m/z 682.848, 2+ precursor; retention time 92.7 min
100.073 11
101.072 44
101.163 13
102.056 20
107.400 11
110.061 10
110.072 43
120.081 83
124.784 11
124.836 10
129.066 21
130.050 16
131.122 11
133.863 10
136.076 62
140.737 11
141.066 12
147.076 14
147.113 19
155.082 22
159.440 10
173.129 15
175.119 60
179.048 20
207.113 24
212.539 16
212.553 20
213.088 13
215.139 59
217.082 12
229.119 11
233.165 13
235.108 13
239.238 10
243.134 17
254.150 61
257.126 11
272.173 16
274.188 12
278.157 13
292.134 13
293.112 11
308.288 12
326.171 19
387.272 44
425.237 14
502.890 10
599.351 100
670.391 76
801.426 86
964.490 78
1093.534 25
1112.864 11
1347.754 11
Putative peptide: GTIEYMAPDIVR
Probability correct: 0.99
Modifications: none
Bond coverage: 8 of 11
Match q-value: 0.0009
Protein match: Ribosomal protein S6 kinase alpha-5 (RPS6KA5, O75582)
Protein positions: 215-226
Protein's organism: Homo sapiens
Measured neutral mass: 1363.681 Da
Stretches of unproven order: G1-I3, P8-D9
Peak annotations:
E immonium 102.06
Y immonium 136.08
b2-H2O 141.07
y1 175.12
int. PD 213.09
int. TI 215.14
int. DI 229.12
int. IE 243.13
b3-H2O 254.15
y2 274.19
int. EY 293.11
int. PDI 326.17
y3 387.27
int. PDIV 425.24
y5 599.35
y6 670.39
y7 801.43
y8 964.49
y9 1093.53

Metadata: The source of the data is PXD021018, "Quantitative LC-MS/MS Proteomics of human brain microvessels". The sample comes from Homo sapiens. Conditions of this sample: material: brain microvessels; extract: tryptic peptides (FASP). Enzyme used for proteolysis: trypsin. The instrument was Q Exactive HF, and the fragmentation method was HCD.